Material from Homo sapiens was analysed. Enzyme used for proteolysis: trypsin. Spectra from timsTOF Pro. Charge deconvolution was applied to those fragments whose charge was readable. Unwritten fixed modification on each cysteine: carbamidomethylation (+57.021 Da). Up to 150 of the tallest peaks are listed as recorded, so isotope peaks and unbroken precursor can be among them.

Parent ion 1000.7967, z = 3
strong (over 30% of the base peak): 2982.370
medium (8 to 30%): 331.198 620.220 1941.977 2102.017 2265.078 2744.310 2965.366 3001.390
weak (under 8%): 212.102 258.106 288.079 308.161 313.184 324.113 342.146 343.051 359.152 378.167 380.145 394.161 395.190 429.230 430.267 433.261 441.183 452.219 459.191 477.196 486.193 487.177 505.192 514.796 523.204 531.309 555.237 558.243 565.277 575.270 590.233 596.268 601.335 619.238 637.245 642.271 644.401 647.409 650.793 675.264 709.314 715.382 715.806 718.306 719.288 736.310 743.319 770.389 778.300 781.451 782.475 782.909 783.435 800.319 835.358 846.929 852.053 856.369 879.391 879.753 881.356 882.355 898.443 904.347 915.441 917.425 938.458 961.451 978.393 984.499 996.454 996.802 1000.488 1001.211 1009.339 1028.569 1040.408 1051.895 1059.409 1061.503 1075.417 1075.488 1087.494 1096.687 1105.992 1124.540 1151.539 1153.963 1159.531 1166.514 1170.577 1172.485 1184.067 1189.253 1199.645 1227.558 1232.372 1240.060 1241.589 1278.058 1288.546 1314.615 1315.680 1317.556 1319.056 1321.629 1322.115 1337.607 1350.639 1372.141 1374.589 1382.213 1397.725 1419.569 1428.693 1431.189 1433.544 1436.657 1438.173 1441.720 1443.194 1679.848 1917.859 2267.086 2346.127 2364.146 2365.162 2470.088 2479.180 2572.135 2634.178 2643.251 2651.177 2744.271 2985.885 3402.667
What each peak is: b2 258.106, y3-H2O 313.184, y3 331.198, b3 359.152, internal-YDV 378.167, internal-TYD 380.145, internal-ETY 394.161, y4 430.267, b4-NH3 505.192, y5 531.309, b5-H2O 619.238, b5-NH3 620.220, b5 637.245, y6 644.401, b6-H2O 718.306, b6-NH3 719.288, b6 736.310, b12-H2O^2+ 778.300, y7 781.451, y14^2+ 782.909, b13-NH3^2+ 835.358, b7-H2O 881.356, b7-NH3 882.355, b16-H2O^2+ 978.393, b8 1059.409, y19-NH3^2+ 1124.540, y11 1199.645, y21^2+ 1240.060, y22^2+ 1321.629, y23^2+ 1372.141, b11-NH3 1419.569, y24^2+ 1436.657, y15 1679.848, y17 1941.977, y18 2102.017, y19 2265.078, y20-H2O 2346.127, y20 2364.146, y20 M+1 2365.162, b20 2470.088, y21 2479.180
Peptide candidates:
  QETYDVYCYVDHLDGDVFHLTVPSK | 0.99
Theoretical neutral mass: 2999.3647 Da
Matched intensity: 34%
Backbone bonds with an ion: 16 of 24
Protein: Versican core protein (VCAN, P13611)
Location: 236-260
Organism: Homo sapiens
Precursor neutral mass: 2999.368 Da
Termini: one end was not made by the enzyme
Order not shown by the fragments: Y9-V10, H12-D14, G15-F18, P23-K25